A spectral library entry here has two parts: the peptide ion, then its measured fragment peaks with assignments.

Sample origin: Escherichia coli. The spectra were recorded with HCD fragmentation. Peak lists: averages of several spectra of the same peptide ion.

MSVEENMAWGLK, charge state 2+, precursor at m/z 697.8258
120.081 40
127.087 11
129.103 32 y1-H2O
130.087 25 y1-NH3
136.076 11
146.064 41
147.113 48 y1
159.092 18 W immonium
159.113 59 internal-SV-CO
169.098 15 internal-SV-H2O
173.129 9
175.118 13
187.108 24 internal-SV
191.085 75 a2
201.069 66 b2-H2O
201.124 32 internal-VE-CO
208.848 13
219.081 63 b2
226.120 14
229.118 28 internal-VE
229.155 57
245.129 9
257.125 9
259.092 11 internal-EE
261.156 21
269.125 9
272.142 11
274.152 11
282.182 14
300.137 77 b3-H2O
315.145 11 internal-AWG
316.152 13 internal-SVE
317.218 64 y3
318.147 16 b3
355.124 22 internal-EEN-H2O
373.136 10 internal-EEN
424.219 23
486.170 10
503.221 16
503.298 90 y4
537.307 11
538.305 11
557.202 11
574.333 53 y5
705.376 22 y6
706.363 8
808.330 10
818.477 33
819.455 61
820.448 24
916.491 11
930.442 17
931.434 9 y8-NH3
933.508 11
948.463 71 y8
965.557 9
966.554 20
1032.884 10
1059.497 22 y9-H2O
1077.506 100 y9
1137.470 20
1165.466 15
1176.577 31 y10
1263.608 30 y11
Estimated confidence: 99%